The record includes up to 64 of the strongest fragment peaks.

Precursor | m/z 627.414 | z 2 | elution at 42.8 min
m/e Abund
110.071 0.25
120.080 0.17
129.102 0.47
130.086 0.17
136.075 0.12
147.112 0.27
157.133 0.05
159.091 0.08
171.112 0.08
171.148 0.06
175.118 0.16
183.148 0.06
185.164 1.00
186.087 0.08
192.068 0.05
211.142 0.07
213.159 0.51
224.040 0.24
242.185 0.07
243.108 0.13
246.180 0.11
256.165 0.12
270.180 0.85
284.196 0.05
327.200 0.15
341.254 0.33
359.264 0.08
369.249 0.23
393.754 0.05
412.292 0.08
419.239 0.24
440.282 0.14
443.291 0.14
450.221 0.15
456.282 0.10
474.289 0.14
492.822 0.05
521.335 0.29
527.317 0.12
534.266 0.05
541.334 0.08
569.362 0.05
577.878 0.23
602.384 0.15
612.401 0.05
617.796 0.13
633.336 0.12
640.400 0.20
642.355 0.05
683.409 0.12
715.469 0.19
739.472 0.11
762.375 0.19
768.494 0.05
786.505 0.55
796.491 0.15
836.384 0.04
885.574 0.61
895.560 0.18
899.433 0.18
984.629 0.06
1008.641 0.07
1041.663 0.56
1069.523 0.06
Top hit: VLGVVALKDIVK, probability 99%
Mods: none
Formula: C59H108N14O15
Monoisotopic mass: 1252.8119 Da
Bonds covered: 11 of 11
Neutral mass: 1252.813 Da
Ions assigned:
147.112,y1
246.180,y2
359.264,y3
474.289,y4
602.384,y5
715.469,y6
786.505,y7
393.754,y7(2+)
885.574,y8
443.291,y8(2+)
492.822,y9(2+)
1041.663,y10
521.335,y10(2+)
577.878,y11(2+)
213.159,b2
270.180,b3
369.249,b4
895.560,b9
1008.641,b10
129.102,y1-18
130.086,y1-17
341.254,y3-18
456.282,y4-18
768.494,y7-18
569.362,y11-17(2+)
185.164,a2
242.185,a3
171.112,int(LG)
256.165,int(GVV)
284.196,int(VAL)
327.200,int(GVVA)
412.292,int(VALK)

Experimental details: enzyme=trypsin. Which instrument? Q Exactive HF.